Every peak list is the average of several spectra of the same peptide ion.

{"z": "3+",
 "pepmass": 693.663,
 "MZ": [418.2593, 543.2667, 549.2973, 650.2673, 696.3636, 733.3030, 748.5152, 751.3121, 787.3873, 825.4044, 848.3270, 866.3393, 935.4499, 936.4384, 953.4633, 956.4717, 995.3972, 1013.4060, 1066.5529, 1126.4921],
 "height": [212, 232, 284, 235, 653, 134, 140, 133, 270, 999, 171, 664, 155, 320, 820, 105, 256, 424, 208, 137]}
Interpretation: ATGQEYTDFLQEFMTAVK
Match confidence: secure
Other candidates: n/a
Matched intensity: 89%
Order not fixed by the main ion series: A1-Y6, T15-K18
Explained peaks: 418.2593 -> y4 | 549.2973 -> y5 | 650.2673 -> b6 | 696.3636 -> y6 | 733.3030 -> b7-H2O | 751.3121 -> b7 | 825.4044 -> y7 | 848.3270 -> b8-H2O | 866.3393 -> b8 | 935.4499 -> y8-H2O | 936.4384 -> y8-NH3 | 953.4633 -> y8 | 995.3972 -> b9-H2O | 1013.4060 -> b9 | 1066.5529 -> y9 | 1126.4921 -> b10

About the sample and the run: Sample organism: Zea mays. The fragmentation method was CID.